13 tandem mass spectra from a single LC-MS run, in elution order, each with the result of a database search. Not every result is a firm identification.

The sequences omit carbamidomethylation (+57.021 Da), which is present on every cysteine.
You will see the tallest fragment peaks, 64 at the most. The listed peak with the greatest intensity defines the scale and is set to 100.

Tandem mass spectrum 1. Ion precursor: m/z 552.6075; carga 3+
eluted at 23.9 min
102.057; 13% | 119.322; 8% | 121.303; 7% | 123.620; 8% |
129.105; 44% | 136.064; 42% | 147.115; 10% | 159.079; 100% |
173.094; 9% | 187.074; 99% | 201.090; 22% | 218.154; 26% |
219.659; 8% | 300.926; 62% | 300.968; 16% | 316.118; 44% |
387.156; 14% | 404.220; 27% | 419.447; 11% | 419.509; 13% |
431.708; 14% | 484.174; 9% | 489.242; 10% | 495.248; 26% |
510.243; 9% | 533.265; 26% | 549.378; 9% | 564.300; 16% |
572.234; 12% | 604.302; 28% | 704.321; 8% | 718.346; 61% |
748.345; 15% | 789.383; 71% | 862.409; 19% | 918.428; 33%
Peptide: none found

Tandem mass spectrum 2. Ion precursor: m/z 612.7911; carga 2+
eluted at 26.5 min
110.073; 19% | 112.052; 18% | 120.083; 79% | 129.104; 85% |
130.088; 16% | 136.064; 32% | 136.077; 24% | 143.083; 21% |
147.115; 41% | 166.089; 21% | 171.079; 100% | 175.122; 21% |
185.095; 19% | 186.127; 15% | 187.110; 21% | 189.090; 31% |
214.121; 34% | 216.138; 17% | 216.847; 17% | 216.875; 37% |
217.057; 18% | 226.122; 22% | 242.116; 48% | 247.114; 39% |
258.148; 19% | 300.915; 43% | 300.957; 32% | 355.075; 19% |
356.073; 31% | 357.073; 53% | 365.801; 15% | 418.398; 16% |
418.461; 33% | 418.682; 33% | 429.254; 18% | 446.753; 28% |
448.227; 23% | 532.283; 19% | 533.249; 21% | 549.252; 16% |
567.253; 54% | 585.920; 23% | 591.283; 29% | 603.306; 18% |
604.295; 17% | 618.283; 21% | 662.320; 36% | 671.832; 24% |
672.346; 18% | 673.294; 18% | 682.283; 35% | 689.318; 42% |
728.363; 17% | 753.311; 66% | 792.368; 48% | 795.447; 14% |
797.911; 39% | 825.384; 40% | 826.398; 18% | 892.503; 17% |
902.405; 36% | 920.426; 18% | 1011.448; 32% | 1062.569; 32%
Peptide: VNGEYAAESER [75%]
Peak annotations: y1 (175.122), y5 (591.283), y6 (662.320), y7 (825.384), y9 (1011.448), b2 (214.121), a2 (186.127), Imm-Y (136.077)

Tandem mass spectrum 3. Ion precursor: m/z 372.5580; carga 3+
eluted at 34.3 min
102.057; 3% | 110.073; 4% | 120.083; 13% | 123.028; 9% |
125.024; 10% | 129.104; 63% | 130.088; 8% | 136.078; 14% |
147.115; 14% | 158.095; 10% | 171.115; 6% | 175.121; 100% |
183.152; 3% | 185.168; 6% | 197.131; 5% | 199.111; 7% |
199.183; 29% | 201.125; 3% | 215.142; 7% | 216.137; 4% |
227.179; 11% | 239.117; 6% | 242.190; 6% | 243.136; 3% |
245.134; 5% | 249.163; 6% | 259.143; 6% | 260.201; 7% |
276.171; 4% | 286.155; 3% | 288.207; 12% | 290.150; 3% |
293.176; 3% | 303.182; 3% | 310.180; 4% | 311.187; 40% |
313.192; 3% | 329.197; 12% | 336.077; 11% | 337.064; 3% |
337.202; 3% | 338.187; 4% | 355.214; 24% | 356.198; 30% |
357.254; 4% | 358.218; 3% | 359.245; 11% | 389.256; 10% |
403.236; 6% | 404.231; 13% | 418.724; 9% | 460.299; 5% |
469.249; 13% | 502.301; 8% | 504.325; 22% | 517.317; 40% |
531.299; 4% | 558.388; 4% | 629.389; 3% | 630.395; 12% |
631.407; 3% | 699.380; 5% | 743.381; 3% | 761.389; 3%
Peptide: IKIEGDTAIR [75%]
Peak annotations: y1 (175.121), y2 (288.207), y3 (359.245), y4 (460.299), y7 (761.389), b2 (242.190), y1-17 (158.095), y7-18 (743.381), Imm-E (102.057)

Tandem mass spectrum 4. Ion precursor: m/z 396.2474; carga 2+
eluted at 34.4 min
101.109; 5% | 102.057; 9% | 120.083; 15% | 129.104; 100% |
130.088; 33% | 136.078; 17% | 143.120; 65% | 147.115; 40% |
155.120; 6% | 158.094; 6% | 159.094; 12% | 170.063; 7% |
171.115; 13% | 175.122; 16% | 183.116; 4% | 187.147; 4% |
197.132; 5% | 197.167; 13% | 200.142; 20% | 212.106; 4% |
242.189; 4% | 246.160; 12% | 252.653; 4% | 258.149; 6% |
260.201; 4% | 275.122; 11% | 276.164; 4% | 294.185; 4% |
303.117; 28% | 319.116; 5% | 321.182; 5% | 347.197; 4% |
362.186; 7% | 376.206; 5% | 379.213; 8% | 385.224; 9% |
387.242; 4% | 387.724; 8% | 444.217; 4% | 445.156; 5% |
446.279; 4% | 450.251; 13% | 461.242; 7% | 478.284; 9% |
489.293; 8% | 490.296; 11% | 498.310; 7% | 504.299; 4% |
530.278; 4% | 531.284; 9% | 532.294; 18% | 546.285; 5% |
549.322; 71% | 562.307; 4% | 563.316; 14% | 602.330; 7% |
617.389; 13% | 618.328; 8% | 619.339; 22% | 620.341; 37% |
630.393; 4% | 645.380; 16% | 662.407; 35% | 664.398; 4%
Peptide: NAKAFIK [35%]
Peak annotations: y1 (147.115), y2 (260.201), b4 (385.224), b5 (532.294), b6 (645.380), y1-18 (129.104), y1-17 (130.088), a2 (158.094), a5 (504.299), a6 (617.389), precursor-18^2 (387.242), Imm-K (101.109), Imm-F (120.083)
Looks chimeric with: KIAVFGR/2 at m/z 395.76, with y1 (175.122), b2 (242.189), y3 (379.213), y4 (478.284), y5 (549.322), y6 (662.407)

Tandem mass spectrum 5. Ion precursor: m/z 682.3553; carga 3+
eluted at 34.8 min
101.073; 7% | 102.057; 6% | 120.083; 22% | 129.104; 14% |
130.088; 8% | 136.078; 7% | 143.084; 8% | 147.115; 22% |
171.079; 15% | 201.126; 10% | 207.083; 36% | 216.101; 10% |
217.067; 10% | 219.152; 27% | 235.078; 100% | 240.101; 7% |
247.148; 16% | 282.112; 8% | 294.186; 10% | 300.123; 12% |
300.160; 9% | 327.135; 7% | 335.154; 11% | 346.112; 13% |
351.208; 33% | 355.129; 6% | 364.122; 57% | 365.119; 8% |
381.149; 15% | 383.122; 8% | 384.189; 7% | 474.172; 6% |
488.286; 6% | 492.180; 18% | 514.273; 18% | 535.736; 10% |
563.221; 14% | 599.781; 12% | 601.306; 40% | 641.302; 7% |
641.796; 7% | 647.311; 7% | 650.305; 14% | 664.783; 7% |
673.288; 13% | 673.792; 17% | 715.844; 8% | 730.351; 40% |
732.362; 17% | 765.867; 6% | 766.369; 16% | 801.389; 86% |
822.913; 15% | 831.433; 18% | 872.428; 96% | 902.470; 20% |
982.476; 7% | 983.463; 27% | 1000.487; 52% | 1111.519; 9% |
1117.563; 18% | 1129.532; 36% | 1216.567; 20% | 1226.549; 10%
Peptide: no confident match

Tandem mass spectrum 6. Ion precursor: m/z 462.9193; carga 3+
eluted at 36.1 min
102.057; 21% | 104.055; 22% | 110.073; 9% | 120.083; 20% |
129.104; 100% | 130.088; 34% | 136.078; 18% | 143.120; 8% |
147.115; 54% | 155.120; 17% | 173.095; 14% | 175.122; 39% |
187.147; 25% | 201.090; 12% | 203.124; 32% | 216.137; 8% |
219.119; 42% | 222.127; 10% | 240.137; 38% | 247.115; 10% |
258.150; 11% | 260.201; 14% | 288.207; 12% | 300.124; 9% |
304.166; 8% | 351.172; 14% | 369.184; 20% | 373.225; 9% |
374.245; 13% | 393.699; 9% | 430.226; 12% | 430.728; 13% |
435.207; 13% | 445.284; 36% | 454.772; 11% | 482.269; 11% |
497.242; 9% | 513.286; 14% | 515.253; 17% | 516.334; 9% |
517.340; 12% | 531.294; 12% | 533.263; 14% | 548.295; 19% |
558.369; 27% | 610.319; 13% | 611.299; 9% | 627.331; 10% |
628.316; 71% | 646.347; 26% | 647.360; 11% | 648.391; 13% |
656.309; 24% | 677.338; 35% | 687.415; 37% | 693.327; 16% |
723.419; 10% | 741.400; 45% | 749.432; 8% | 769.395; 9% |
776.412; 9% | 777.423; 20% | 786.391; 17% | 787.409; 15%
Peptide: KDTSTILHETNK [80%]
Peak annotations: y1 (147.115), y5 (628.316), y6 (741.400), b3^2 (173.095), b5 (533.263), b6 (646.347), y1-18 (129.104), y1-17 (130.088), b5-18 (515.253), a2 (216.137), Imm-E (102.057), Imm-H (110.073)

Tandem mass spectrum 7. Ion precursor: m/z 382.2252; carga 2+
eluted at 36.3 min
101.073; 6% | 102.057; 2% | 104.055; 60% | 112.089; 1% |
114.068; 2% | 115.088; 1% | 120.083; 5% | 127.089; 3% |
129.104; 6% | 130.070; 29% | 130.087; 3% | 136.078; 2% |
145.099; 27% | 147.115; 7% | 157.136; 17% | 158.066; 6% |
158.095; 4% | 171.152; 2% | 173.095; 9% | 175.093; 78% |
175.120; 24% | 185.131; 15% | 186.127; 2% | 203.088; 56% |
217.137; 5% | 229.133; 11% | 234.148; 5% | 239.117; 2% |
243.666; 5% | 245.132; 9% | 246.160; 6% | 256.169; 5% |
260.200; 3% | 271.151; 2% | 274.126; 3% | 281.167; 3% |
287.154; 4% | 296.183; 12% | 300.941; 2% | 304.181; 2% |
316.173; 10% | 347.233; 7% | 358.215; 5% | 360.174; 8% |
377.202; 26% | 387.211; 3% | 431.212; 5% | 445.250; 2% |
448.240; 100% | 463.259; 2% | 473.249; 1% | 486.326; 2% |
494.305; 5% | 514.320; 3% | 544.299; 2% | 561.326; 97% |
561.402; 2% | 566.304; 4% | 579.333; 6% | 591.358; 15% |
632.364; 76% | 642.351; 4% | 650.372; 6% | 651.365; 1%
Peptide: TAPFLSK [85%]
Peak annotations: y1 (147.115), y2 (234.148), y3 (347.233), y4 (494.305), y5 (591.358), y5^2 (296.183), b2 (173.095), y1-18 (129.104), y1-17 (130.087), a2 (145.099), Imm-F (120.083)
Looks chimeric with: MAIAMAR/2 at m/z 382.21, with y1 (175.120), b2 (203.088), y2 (246.160), b3 (316.173), y3 (377.202), b4 (387.211), y4 (448.240), y5 (561.326), y6 (632.364)

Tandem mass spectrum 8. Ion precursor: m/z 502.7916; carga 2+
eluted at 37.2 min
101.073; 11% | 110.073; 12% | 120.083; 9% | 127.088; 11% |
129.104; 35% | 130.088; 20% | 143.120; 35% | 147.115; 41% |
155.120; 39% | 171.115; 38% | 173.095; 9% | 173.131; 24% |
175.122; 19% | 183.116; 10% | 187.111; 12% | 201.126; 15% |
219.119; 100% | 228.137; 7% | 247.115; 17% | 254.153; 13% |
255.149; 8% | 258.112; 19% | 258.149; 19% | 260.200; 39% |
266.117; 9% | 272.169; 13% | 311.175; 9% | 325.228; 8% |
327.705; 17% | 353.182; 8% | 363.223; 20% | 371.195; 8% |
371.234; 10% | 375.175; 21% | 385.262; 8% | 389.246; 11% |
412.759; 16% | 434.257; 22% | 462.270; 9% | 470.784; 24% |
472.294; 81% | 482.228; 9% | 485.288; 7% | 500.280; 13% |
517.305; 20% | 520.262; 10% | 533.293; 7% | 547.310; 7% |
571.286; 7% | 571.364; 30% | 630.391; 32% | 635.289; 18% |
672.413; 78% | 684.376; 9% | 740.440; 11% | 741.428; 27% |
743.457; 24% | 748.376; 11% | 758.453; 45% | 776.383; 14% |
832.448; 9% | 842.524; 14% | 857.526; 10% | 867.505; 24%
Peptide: M[Oxidation]VAGLNQKK [60%]
Peak annotations: y1 (147.115), y4 (517.305), y5 (630.391), y7 (758.453), y8 (857.526), b2 (247.115), b4 (375.175), y1-18 (129.104), y1-17 (130.088), y4-17 (500.280), y7-17 (741.428), b2-64 (183.116), b3-64 (254.153), b4-64 (311.175), a2 (219.119), precursor-64^2 (470.784), internal VAG (228.137), Imm-Q (101.073)

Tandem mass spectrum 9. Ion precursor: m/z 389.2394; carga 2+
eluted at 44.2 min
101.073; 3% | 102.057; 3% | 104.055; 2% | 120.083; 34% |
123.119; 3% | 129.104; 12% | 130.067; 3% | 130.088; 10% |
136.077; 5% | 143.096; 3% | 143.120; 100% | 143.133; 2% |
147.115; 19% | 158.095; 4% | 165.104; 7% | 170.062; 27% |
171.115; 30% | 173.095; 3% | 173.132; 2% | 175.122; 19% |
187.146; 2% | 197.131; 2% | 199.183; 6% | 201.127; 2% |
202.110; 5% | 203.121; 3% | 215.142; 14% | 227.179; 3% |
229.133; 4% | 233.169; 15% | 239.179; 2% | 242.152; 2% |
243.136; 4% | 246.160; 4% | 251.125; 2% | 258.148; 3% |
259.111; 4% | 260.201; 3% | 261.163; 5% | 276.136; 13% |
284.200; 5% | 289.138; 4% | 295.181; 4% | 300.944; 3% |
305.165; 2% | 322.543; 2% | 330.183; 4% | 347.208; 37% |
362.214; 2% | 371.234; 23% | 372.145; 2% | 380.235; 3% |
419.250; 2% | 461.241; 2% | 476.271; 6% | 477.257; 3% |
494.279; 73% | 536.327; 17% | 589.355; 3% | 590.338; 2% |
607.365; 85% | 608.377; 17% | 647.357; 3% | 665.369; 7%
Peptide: GILFTAR [90%]
Peak annotations: y1 (175.122), y2 (246.160), y3 (347.208), y4 (494.279), y5 (607.365), b2 (171.115), b3 (284.200), y1-17 (158.095), y2-17 (229.133), y3-17 (330.183), y4-18 (476.271), y4-17 (477.257), y5-18 (589.355), y5-17 (590.338), y5-18^2 (295.181), a2 (143.120), precursor-18^2 (380.235), internal TA (173.095), internal IL-28 (199.183), internal IL (227.179), internal LF-28 (233.169), internal LF (261.163), internal LFT (362.214), Imm-F (120.083)

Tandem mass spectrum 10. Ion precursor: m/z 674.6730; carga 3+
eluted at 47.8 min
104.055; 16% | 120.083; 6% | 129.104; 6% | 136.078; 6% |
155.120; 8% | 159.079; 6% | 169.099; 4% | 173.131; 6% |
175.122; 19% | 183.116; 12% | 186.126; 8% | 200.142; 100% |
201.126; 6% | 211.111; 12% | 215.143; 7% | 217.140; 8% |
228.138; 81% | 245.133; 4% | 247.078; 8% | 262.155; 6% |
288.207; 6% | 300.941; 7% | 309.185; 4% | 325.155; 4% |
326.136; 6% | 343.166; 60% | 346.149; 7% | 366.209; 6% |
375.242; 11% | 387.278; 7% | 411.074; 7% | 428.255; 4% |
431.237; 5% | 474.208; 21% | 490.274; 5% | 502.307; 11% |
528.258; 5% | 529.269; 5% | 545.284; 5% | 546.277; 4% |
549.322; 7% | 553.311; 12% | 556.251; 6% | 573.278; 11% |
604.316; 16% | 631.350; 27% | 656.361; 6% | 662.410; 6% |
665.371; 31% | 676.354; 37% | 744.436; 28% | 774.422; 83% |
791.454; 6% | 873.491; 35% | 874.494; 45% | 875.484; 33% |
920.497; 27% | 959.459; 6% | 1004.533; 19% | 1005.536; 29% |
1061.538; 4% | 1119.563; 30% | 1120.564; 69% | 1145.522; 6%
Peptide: none found

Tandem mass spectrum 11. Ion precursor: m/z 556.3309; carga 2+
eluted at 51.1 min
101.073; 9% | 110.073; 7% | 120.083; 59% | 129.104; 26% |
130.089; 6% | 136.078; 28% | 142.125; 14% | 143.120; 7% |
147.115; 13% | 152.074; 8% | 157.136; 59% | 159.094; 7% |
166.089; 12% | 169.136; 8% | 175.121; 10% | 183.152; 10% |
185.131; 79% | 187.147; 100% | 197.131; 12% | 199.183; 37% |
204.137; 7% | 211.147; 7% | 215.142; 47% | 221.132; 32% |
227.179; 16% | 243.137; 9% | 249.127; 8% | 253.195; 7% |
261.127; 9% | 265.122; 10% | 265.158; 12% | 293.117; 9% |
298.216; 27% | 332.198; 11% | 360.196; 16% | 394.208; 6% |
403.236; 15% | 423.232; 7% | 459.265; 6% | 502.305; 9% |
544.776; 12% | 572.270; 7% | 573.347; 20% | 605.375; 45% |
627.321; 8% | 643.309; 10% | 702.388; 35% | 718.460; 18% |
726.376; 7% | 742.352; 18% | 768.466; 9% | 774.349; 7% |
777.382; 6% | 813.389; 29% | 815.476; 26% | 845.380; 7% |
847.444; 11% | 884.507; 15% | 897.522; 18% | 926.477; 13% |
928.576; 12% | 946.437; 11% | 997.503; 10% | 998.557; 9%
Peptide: no peptide assigned

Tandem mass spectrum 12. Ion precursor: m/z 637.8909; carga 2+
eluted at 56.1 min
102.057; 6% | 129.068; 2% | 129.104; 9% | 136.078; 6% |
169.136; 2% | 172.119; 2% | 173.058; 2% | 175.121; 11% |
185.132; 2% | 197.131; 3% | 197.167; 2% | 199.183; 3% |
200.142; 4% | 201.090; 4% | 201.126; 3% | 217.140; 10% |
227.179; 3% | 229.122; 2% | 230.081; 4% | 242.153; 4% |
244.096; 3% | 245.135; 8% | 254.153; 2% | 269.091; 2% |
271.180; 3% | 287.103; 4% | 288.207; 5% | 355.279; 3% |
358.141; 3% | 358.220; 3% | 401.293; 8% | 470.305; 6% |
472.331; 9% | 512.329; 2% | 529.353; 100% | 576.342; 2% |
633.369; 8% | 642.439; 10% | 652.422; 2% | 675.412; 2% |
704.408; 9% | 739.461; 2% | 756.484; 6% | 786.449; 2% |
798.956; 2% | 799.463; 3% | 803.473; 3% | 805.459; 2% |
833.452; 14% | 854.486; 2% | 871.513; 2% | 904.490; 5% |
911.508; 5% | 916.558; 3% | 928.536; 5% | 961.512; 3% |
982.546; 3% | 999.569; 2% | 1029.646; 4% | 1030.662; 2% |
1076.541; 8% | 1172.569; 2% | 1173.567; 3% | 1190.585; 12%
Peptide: none found

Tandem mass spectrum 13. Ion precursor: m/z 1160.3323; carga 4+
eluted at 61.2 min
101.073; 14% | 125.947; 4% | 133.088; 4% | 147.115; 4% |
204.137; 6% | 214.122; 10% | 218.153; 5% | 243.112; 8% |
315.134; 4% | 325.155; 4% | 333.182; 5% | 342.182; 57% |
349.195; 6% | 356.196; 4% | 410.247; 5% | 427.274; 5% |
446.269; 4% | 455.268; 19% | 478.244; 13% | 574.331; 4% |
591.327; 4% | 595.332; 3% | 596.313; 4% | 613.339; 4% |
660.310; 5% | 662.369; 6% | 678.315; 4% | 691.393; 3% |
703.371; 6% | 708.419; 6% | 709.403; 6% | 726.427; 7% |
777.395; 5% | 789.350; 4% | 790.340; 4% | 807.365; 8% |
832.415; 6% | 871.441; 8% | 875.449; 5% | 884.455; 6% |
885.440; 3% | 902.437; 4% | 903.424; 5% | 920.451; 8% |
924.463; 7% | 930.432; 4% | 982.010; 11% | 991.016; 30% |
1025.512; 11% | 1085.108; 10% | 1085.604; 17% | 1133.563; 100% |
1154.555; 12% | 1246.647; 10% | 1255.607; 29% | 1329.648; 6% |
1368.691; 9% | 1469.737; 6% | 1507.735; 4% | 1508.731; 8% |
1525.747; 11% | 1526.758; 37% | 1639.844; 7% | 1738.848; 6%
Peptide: unknown

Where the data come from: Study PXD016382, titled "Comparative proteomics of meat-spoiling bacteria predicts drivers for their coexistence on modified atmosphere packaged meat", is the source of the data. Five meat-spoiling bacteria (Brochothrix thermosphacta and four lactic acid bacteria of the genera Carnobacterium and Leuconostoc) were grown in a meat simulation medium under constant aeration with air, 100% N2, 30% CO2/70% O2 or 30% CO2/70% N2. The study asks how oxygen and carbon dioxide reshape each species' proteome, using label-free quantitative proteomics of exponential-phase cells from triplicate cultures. The sample: material: bacterial cells; medium: meat simulation medium; time: exponential growth phase. Digestion protease: trypsin. The measurements used Q Exactive HF-X as the mass spectrometer and HCD for fragmentation.